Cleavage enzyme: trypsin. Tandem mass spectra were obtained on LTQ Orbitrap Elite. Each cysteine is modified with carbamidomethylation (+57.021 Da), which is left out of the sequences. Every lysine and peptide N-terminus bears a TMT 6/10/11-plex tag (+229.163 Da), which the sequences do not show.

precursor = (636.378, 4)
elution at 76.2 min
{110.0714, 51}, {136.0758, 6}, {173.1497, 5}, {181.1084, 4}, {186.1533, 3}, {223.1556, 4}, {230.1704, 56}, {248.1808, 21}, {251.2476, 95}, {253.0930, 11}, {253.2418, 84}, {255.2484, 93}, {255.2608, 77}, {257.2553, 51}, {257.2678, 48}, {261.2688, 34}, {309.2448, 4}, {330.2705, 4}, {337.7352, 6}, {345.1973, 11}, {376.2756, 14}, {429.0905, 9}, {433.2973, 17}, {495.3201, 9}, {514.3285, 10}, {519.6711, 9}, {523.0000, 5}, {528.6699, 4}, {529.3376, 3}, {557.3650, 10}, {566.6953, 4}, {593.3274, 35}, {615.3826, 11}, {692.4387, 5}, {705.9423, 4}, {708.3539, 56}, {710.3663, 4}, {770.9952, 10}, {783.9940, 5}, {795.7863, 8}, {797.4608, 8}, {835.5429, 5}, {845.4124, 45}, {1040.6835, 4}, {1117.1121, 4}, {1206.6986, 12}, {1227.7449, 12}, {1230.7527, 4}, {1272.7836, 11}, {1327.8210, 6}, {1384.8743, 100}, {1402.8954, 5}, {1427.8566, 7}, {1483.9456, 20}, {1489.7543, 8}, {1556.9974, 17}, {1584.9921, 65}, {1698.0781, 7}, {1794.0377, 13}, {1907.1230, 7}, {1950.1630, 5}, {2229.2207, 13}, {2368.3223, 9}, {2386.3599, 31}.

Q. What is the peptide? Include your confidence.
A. DKPLKDVTIHDCGK
Probability: 99%

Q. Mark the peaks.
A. 110.0714 -> Imm-H; 230.1704 -> whole tag; 345.1973 -> b1; 376.2756 -> y1; 433.2973 -> y2; 495.3201 -> b7+++; 566.6953 -> b9+++; 593.3274 -> y3; 708.3539 -> y4; 783.9940 -> b8-H2O++; 845.4124 -> y5; 1384.8743 -> b6; 1483.9456 -> b7; 1556.9974 -> a8; 1584.9921 -> b8; 1698.0781 -> b9; 1950.1630 -> b11